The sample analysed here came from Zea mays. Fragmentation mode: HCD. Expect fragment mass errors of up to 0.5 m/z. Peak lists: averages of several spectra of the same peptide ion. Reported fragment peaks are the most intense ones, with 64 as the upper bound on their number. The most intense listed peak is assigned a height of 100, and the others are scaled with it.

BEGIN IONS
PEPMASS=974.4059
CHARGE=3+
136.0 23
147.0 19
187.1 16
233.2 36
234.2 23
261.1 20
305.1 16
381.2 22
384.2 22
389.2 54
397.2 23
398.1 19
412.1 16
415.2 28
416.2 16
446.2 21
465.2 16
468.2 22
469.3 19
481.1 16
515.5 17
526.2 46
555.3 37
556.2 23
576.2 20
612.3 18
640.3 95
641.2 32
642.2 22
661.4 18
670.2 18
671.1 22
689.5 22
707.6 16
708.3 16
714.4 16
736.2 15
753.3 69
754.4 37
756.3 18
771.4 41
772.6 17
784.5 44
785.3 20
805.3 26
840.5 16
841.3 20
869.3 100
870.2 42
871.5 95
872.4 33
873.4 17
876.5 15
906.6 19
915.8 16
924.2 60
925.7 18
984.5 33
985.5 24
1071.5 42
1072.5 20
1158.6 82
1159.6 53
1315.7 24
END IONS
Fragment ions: 147.0 -> y(1) +K, 234.2 -> y(2) +S, 381.2 -> y(3) +F, 468.2 -> y(4) +S, 555.3 -> y(5) +S, 670.2 -> y(6) +D, 871.5 -> y(8) +SN, 984.5 -> y(9) +L, 1071.5 -> y(10) +S, 1158.6 -> y(11) +S, 924.2 -> y(18)^2+, 869.3 -> b(7)-H2O, 136.0 -> immonium Y, 870.2 -> b(7)-H2O isotope, 872.4 -> y(8) isotope, 985.5 -> y(9) isotope, 1072.5 -> y(10) isotope, 1159.6 -> y(11) isotope
First choice: QS[Phospho]SM[Oxidation]EN[Deamidated]ISTPYQGSGVSSLSNDSSFSK
Match confidence: very low, 30%
Could also be: Q[Deamidated]SS[Phospho]M[Oxidation]ENISTPYQGSGVSSLSNDSSFSK - very low, 30%; Q[Deamidated]S[Phospho]SM[Oxidation]ENISTPYQGSGVSSLSNDSSFSK - very low, 25%; QS[Phospho]SM[Oxidation]ENISTPYQ[Deamidated]GSGVSSLSNDSSFSK - very low, 5%
The peaks do not settle the modification site.